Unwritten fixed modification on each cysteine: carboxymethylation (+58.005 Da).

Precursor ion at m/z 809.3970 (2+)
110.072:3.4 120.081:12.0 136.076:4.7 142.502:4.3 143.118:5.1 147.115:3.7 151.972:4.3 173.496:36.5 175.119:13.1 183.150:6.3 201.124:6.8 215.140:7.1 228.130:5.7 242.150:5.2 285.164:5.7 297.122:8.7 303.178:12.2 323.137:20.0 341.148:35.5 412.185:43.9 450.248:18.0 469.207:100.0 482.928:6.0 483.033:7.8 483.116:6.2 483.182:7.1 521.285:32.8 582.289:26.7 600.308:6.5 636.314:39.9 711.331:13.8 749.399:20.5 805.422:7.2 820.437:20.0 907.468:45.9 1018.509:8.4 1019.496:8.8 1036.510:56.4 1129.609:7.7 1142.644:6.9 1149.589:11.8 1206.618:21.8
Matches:
  (-17.03)-QTQAGLESAIDAFQR	confident, 99%
Mods: cyclisation to pyroglutamate on the N-terminus
Formula: C69H108N20O25
Precursor error: -0.0 ppm
Cleavages seen: 12 of 14
From protein: Rhophilin-2 (RHPN2, Q8IUC4)
Residues: 237-251
Taxon: Homo sapiens
Order taken from the database: Q1-Q3
Matched peaks: F immonium (120.081) | y1 (175.119) | int. AGL (242.150) | y2 (303.178) | b3-H2O (323.137) | b3 (341.148) | b4 (412.185) | y3 (450.248) | b5 (469.207) | y4 (521.285) | b6 (582.289) | y5 (636.314) | b7 (711.331) | y6 (749.399) | y7 (820.437) | y8 (907.468) | y9-H2O (1018.509) | y9 (1036.510) | y10 (1149.589) | y11 (1206.618)

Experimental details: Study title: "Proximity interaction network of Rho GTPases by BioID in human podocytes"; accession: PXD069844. Organism of origin: Homo sapiens. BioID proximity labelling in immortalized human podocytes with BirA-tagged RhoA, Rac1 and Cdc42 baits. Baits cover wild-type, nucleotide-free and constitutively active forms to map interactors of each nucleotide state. Cleaved with trypsin. Data acquired on Orbitrap Fusion.